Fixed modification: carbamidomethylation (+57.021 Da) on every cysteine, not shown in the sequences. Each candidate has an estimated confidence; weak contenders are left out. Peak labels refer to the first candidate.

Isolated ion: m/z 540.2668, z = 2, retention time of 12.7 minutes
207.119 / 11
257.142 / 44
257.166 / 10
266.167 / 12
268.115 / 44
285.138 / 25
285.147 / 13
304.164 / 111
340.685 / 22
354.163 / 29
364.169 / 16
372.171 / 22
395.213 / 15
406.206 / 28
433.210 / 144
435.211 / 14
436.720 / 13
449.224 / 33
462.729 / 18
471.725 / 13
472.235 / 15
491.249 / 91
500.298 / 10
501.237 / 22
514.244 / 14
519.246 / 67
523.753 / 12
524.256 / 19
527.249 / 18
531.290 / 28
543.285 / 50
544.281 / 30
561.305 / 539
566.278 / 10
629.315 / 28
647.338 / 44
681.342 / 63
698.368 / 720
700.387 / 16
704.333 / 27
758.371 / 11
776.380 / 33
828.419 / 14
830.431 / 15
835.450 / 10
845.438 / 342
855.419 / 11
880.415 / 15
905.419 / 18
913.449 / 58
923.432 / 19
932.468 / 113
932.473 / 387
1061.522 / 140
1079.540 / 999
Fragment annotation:
- y2 +ER, 304.164
- y3 +E, 433.210
- y4 +K, 561.305
- y5 +H, 698.368
- y6 +F, 845.438
- y7 +S, 932.468
- b4, 519.246
- b5 +K, 647.338
- b6 +E, 776.380
- b7 +E, 905.419
- y4-NH3, 544.281
- y5-NH3, 681.342
- y5-H2O++, 340.685
- y6-NH3, 828.419
- b3-H2O, 364.169
- b4-H2O, 501.237
- b6-H2O, 758.371
- a2, 207.119
- a4, 491.249
- prec, 1079.540
- int. FH-CO, 257.142
- int. FH, 285.138
- int. SFH, 372.171
Proposed peptide: FSFHKEER
ID confidence: 99%
Not ruled out: n/a
Modified residues: none; Theoretical neutral mass: 1078.5196 Da; Precursor error: -0.5 ppm; Matched intensity: 75%; Backbone bonds with an ion: 7 of 7

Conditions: Sample origin: Arabidopsis thaliana. Conditions of this sample: material: seedlings; time: 10 days; extract: anti-GFP immunoprecipitation. Proteins were digested with trypsin. Run on timsTOF Pro, fragmented with CID.